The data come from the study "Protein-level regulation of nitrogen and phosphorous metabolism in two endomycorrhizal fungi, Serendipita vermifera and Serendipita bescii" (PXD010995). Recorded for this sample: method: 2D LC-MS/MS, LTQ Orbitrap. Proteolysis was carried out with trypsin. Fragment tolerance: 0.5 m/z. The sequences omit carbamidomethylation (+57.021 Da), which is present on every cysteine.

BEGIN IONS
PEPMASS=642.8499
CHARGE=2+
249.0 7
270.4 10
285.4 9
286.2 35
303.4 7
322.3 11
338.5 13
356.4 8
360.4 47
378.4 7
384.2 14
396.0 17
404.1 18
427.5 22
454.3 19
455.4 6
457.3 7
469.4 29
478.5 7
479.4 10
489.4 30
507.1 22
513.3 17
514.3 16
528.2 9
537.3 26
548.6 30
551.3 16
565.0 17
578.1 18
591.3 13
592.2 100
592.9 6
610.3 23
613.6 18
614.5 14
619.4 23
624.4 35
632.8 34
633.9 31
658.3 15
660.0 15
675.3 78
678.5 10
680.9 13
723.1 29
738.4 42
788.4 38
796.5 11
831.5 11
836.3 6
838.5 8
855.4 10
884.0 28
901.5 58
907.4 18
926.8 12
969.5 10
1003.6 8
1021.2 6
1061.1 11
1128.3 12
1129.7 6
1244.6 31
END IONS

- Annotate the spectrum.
  303.4 = y2+, 360.4 = y3+, 489.4 = y4+, 675.3 = y6+, 338.5 = y6++, 788.4 = y7+, 901.5 = y8+, 565.0 = y11++, 384.2 = b5+, 610.3 = b7+, 796.5 = b9+, 658.3 = y6-NH3+, 479.4 = b6-H2O+, 907.4 = b10-H2O+

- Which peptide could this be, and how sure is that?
  GVGGILLDAEGQR (0.99)

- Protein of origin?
  fumarate reductase (NADH) (M408DRAFT_75649, A0A0C2WDW0), residues 272 to 284.

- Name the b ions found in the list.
  b5, b7 and b9.

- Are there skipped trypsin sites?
  No missed cleavages.

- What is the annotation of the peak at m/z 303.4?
  The signal at m/z 303.4 corresponds to y2+, namely the last 2 residues (QR), charge 1+.